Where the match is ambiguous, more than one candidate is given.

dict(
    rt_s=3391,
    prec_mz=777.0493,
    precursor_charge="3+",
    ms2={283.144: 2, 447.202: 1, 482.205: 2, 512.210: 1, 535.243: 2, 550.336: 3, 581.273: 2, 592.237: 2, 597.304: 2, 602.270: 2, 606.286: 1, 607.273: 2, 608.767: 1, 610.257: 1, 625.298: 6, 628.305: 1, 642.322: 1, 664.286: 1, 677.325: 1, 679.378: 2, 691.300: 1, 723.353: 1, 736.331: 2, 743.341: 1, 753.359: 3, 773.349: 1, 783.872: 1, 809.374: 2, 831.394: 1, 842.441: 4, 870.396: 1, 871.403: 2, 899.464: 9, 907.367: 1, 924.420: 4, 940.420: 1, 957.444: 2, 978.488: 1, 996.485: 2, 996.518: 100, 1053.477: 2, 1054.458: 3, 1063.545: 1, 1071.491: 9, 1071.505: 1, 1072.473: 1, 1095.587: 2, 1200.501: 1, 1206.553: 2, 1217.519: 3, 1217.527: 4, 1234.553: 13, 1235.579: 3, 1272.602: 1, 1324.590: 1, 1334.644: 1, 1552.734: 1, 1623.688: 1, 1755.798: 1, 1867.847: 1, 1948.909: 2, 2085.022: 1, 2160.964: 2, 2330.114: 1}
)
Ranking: {"FYSNIQGFNYVPGYEYVLR": "99%"}
Modified residues: none | Precursor mass error: +2.0 ppm | Bonds covered: 11 of 18 | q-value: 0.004 | Organism: Chryseobacterium nematophagum
Fragment matches: 283.144 a2; 447.202 int(QGFN); 482.205 int(GFNY); 512.210 b4; 550.336 y4; 597.304 a5; 625.298 b5; 679.378 y5; 736.331 b6-NH3; 753.359 b6; 842.441 y6; 899.464 y7; 940.420 b8-NH3; 957.444 b8; 996.518 y8; 1053.477 b9-H2O; 1054.458 b9-NH3; 1071.491 b9; 1095.587 y9; 1206.553 a10; 1217.527 b10-NH3; 1234.553 b10

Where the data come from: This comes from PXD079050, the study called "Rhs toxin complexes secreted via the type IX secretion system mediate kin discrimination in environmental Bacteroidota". The sample originates from Chryseobacterium nematophagum. Recorded for this sample: material: culture supernatant (secreted proteins); genotype: wild type; time: overnight culture; extract: TCA precipitation. Digestion of the proteins employed trypsin. The instrument in this experiment was timsTOF HT.